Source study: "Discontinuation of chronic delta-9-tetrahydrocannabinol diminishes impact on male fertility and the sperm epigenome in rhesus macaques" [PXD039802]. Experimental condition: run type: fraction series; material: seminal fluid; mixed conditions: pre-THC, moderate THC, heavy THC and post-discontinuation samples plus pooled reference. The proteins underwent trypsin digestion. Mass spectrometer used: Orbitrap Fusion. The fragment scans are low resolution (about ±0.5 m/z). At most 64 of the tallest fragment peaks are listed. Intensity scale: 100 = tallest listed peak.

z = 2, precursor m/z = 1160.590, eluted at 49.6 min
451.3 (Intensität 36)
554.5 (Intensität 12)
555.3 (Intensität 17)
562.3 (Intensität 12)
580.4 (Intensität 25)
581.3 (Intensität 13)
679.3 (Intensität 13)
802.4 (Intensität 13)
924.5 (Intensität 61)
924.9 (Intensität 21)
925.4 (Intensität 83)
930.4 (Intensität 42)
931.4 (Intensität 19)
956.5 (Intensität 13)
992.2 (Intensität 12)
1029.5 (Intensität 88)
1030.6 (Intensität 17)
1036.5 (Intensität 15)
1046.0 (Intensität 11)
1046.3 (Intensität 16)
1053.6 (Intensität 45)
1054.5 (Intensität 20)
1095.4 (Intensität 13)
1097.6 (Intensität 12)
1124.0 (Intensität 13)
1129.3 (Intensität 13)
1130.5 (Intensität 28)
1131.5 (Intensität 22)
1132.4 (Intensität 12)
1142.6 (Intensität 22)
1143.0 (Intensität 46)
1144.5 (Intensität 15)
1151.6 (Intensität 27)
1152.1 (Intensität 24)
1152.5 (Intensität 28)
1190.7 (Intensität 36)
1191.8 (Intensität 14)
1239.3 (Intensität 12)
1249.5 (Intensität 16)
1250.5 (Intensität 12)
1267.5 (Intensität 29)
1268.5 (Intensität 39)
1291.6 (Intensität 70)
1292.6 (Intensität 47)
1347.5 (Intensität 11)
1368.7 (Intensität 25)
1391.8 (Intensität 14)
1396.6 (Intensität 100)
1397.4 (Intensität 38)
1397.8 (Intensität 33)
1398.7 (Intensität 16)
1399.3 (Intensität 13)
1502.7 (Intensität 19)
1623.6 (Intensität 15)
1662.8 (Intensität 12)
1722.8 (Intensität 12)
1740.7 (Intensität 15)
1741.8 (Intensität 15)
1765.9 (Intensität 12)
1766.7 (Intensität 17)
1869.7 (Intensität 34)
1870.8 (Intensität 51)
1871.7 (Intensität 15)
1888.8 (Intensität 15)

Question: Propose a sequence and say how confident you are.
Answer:
  [TMTpro]-SYSC[Carbamidomethyl]QVTHEGSTVEK[TMTpro] | 99%

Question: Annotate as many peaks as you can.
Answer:
451.3,y1
555.3,b2
562.3,y2-H2O
580.4,y2
581.3,y2 M+1
679.3,y3
802.4,b4
924.5,y6
930.4,b5
931.4,b5 M+1
1029.5,b6
1030.6,b6 M+1
1036.5,y7-NH3
1053.6,y7
1054.5,y7 M+1
1130.5,b7
1131.5,b7 M+1
1151.6,parent-H2O++
1190.7,y8
1191.8,y8 M+1
1249.5,b8-H2O
1267.5,b8
1291.6,y9
1292.6,y9 M+1
1396.6,b9
1397.4,b9 M+1
1722.8,b13-H2O
1740.7,b13
1741.8,b13 M+1
1765.9,y13
1869.7,b14

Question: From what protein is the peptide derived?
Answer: Ig-like domain-containing protein (F6QQP0), residues 126 to 140; the same sequence is also encoded elsewhere (other genes: 8).

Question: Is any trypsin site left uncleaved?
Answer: No missed sites.

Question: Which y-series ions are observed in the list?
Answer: y1, y2, y3, y6, y7, y8, y9 and y13.